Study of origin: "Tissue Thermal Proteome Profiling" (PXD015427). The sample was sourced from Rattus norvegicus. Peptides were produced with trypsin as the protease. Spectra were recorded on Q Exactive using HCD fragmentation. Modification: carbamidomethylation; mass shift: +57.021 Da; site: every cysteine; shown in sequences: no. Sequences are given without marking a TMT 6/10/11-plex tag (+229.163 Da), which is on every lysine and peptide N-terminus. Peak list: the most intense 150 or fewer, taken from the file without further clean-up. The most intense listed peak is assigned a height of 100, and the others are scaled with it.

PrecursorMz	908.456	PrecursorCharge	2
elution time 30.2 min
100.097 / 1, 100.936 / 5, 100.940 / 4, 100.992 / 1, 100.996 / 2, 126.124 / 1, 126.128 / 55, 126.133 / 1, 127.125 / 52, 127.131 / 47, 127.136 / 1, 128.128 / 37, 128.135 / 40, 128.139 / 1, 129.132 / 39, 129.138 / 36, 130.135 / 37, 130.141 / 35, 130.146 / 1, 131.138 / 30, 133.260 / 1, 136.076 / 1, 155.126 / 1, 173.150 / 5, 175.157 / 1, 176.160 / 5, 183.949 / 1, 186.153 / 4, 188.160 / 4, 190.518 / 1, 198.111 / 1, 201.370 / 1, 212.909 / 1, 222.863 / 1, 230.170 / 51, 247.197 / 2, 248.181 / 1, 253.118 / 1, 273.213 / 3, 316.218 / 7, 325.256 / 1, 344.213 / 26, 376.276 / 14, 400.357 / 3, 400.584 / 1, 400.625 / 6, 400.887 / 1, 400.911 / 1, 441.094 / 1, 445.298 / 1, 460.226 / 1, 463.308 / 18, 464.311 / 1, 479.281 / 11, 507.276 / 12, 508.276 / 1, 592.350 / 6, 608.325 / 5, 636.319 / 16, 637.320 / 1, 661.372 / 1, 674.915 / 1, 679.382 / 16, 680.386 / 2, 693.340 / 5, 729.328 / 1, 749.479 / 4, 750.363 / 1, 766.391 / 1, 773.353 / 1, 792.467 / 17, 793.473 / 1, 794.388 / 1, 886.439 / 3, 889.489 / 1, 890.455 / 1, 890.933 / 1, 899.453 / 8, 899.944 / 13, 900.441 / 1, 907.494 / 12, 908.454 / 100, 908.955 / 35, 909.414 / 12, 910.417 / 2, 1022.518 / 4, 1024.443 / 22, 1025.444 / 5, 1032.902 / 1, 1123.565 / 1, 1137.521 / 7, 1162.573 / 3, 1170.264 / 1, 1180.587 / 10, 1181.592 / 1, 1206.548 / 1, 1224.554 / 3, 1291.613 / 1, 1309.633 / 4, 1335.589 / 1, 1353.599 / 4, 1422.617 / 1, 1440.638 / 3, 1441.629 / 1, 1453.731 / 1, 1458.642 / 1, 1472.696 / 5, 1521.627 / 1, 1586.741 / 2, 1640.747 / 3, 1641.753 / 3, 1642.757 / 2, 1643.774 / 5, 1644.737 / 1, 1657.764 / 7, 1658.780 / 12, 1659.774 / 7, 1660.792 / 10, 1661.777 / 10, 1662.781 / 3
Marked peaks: 376.276: y1, 463.308: y2, 592.350: y3, 679.382: y4, 792.467: y5, 1022.518: y7, 1123.565: y8, 1180.587: y9, 1309.633: y10, 1472.696: y11, 344.213: b1, 507.276: b2, 636.319: b3, 693.340: b4, 794.388: b5, 1024.443: b7, 1137.521: b8, 1224.554: b9, 1353.599: b10, 1440.638: b11, 445.298: y2-H2O, 661.372: y4-H2O, 889.489: y6-H2O, 1162.573: y9-H2O, 1291.613: y10-H2O, 1206.548: b9-H2O, 1335.589: b10-H2O, 1422.617: b11-H2O, 316.218: a1, 479.281: a2, 608.325: a3, 766.391: a5, 899.453: precursor-H2O 2+, 899.944: precursor-NH3 2+, 908.454: precursor 2+, 136.076: imm. Y, 230.170: intact tag, 126.124: tag reporter, 126.128: tag reporter, 126.133: tag reporter, 127.125: tag reporter, 127.131: tag reporter, 127.136: tag reporter, 128.128: tag reporter, 128.135: tag reporter, 128.139: tag reporter, 129.132: tag reporter, 129.138: tag reporter, 130.135: tag reporter, 130.141: tag reporter, 130.146: tag reporter, 131.138: tag reporter, 464.311: y2 isotope, 508.276: b2 isotope, 637.320: b3 isotope, 680.386: y4 isotope, 793.473: y5 isotope, 900.441: precursor-NH3 2+ isotope, 908.955: precursor 2+ isotope, 1025.444: b7 isotope, 1181.592: y9 isotope, 1441.629: b11 isotope
Interpretation: NYEGTDDISESK [very high]
Modified residues: only the fixed ones; Chemical formula: C71[13C]8H124N16[15N]2O30; Calculated monoisotopic mass: 1814.8940 Da; Share of listed intensity explained: 84%; Taxon: Rattus norvegicus; Precursor neutral mass: 1814.897 Da